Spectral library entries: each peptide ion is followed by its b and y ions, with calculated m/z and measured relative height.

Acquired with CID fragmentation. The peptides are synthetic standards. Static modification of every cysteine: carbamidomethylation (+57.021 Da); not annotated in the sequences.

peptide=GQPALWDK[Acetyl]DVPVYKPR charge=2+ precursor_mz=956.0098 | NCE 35
272.17 1 y2+
354.18 1 b4+
400.27 5 y3+
467.26 3 b5+
563.33 5 y4+
653.34 4 b6+
662.40 1 y5+
722.88 5 y11++
759.45 44 y6+
768.37 3 b7+
779.42 7 y12++
858.52 21 y7+
863.47 100 y14++
868.95 3 b15++
938.47 10 b8+
973.55 7 y8+
1053.50 6 b9+
1143.65 16 y9+
1152.57 13 b10+
1258.68 13 y10+
1348.69 2 b12+
1444.76 13 y11+
1511.75 3 b13+
1557.84 3 y12+
1639.85 2 b14+
1725.93 2 y14+

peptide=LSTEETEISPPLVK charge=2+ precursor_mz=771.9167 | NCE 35
246.18 2 y2+
302.17 3 b3+
359.27 2 y3+
431.21 2 b4+
441.77 3 y8++
456.32 7 y4+
492.29 2 y9++
553.37 100 y5+
556.81 3 y10++
560.26 7 b5+
621.33 3 y11++
640.40 76 y6+
661.30 11 b6+
671.86 13 y12++
715.37 13 y13++
753.49 95 y7+
790.35 15 b7+
882.53 16 y8+
903.43 26 b8+
983.58 20 y9+
990.46 33 b9+
1087.52 2 b10+
1112.62 9 y10+
1184.57 3 b11+
1241.66 3 y11+
1297.65 4 b12+
1342.71 1 y12+
1396.72 7 b13+

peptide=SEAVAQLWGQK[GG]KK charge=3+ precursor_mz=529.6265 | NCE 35
217.08 10 b2+
288.12 5 b3+
387.19 3 b4+
444.76 1 y6++
501.30 2 y7++
517.35 9 y3+
565.33 3 y8++
600.85 19 y9++
650.38 13 y10++
685.90 100 y11++

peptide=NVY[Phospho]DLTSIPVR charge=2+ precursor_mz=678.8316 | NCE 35
214.12 3 b2+
371.24 100 y3+
457.15 3 b3+
484.32 19 y4+
571.36 26 y5+
572.18 14 b4+
621.81 2 y10++
672.40 15 y6+
685.26 3 b5+
785.49 4 y7+
786.31 16 b6+
873.34 5 b7+
900.51 5 y8+
986.42 21 b8+
1143.54 26 y9+
1182.54 2 b10+

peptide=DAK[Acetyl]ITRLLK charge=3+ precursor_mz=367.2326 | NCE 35
147.11 2 y1+
187.07 15 b2+
260.20 1 y2+
265.19 3 y4++
315.72 16 y5++
357.18 13 b3+
372.26 22 y6++
373.28 3 y3+
420.75 1 b7++
457.31 100 y7++
492.83 6 y8++
630.43 2 y5+

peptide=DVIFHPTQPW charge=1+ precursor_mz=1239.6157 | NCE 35
475.26 2 b4+
531.26 1 y4+
612.31 59 b5+
628.31 19 y5+
709.37 6 b6+
765.37 10 y6+
810.41 5 b7+
912.44 3 y7+
938.47 100 b8+
1025.52 5 y8+
1035.53 7 b9+
1124.59 11 y9+

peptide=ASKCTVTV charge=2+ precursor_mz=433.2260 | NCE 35
159.08 5 b2+
219.13 75 y2+
287.17 2 b3+
318.20 5 y3+
324.16 4 b6++
374.69 46 b7++
397.71 5 y7++
419.25 5 y4+
447.20 1 b4+
548.25 10 b5+
579.28 6 y5+
647.32 100 b6+
707.38 15 y6+
748.37 38 b7+
794.41 3 y7+

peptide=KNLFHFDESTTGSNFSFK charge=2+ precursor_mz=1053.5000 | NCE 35
356.23 2 b3+
381.21 7 y3+
503.30 11 b4+
528.28 5 y4+
559.77 2 b9++
610.29 2 b10++
640.36 26 b5+
642.32 10 y5+
660.81 5 b11++
689.33 2 b12++
729.36 8 y6+
732.84 3 b13++
786.38 25 y7+
787.42 30 b6+
789.86 6 b14++
802.35 14 y14++
863.40 11 b15++
875.89 8 y15++
887.43 23 y8+
902.45 66 b7+
906.91 10 b16++
932.43 20 y16++
980.45 43 b17++
988.47 23 y9+
989.45 100 y17++
1031.49 52 b8+
1075.51 38 y10+
1118.53 11 b9+
1204.55 67 y11+
1219.57 11 b10+
1319.57 56 y12+
1320.62 29 b11+
1377.64 10 b12+
1464.68 8 b13+
1466.64 67 y13+
1578.72 8 b14+
1603.70 65 y14+
1725.79 19 b15+
1750.77 21 y15+
1812.82 6 b16+
1863.85 7 y16+
1959.89 1 b17+